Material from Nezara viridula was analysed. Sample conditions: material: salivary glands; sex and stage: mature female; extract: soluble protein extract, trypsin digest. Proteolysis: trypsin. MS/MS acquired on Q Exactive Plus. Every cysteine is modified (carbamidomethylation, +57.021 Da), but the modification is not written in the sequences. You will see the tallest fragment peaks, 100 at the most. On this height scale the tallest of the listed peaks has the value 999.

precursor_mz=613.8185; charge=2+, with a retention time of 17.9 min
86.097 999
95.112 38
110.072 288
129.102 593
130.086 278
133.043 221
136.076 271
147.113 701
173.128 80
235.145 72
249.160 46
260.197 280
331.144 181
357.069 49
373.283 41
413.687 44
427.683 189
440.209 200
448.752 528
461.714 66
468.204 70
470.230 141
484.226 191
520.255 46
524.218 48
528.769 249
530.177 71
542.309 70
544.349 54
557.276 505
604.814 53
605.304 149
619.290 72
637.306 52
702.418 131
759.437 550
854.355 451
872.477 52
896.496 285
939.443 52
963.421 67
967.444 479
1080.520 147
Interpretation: IGCHGSAGNLLK (prob. 99%)
Modified residues: only the fixed ones
Mass error: -1.1 ppm
Explained intensity: 86%
Bond coverage: 9 of 11
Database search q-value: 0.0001
Annotated peaks: 86.097 [imm L/I], 110.072 [imm H], 129.102 [y1-H2O+], 130.086 [y1-NH3+], 133.043 [imm C(cam)], 147.113 [y1+], 260.197 [y2+], 331.144 [b3+], 373.283 [y3+], 427.683 [b9++], 440.209 [a4+], 448.752 [y9++], 468.204 [b4+], 484.226 [b10++], 520.255 [y10-NH3++], 528.769 [y10++], 544.349 [y5+], 557.276 [y11++], 604.814 [precursor-H2O++], 605.304 [precursor-NH3++], 702.418 [y7+], 759.437 [y8+], 854.355 [b9+], 896.496 [y9+], 939.443 [a10+], 967.444 [b10+], 1080.520 [b11+]